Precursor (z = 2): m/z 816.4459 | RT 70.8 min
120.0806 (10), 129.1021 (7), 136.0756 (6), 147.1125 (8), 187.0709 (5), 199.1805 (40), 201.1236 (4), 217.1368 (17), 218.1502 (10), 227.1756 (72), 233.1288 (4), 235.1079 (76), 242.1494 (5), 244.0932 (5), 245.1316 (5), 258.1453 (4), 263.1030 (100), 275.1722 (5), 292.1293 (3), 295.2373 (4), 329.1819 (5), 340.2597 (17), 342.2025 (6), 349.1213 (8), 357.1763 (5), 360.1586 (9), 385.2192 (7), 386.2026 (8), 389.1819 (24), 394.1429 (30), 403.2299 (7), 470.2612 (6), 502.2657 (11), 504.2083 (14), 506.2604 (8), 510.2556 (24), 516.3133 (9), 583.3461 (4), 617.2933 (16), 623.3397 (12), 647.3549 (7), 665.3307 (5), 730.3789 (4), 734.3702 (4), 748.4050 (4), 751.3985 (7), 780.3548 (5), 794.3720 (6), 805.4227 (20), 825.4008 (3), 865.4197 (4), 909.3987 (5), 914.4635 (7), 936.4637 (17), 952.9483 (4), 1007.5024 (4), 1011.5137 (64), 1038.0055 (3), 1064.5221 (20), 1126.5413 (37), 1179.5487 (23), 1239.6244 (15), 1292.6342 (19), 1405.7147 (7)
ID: ILILDGAMGTMLQQK (confident, 99%)
Mods: none | Chemical formula: C71H126N18O21S2 | Calculated monoisotopic mass: 1630.8786 Da | Error: -0.9 ppm | Matched intensity: 36% | Cleavages seen: 13 of 14 | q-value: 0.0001 | Protein's organism: Dehalobacter restrictus
Fragment annotation: 227.1756 = b2 | 199.1805 = a2 | 1179.5487 = y11 | 1064.5221 = y10 | 805.4227 = y7 | 1292.6342 = y12 | 936.4637 = y8 | 340.2597 = b3 | 516.3133 = y4 | 147.1125 = y1 | 386.2026 = y3-17 | 403.2299 = y3 | 751.3985 = y14-17^2 | 647.3549 = y5 | 385.2192 = y3-18 | 1405.7147 = y13 | 129.1021 = y1-18 | 342.2025 = ILD internal | 357.1763 = LDGA internal | 244.0932 = DGA internal | 275.1722 = y2 | 1007.5024 = y9 | 748.4050 = y6 | 258.1453 = y2-17

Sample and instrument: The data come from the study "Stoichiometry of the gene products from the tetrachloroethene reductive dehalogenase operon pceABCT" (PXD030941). The sample was obtained from Dehalobacter restrictus. Protein digestion was performed with trypsin. Fragmentation: HCD; instrument: Orbitrap Exploris 480.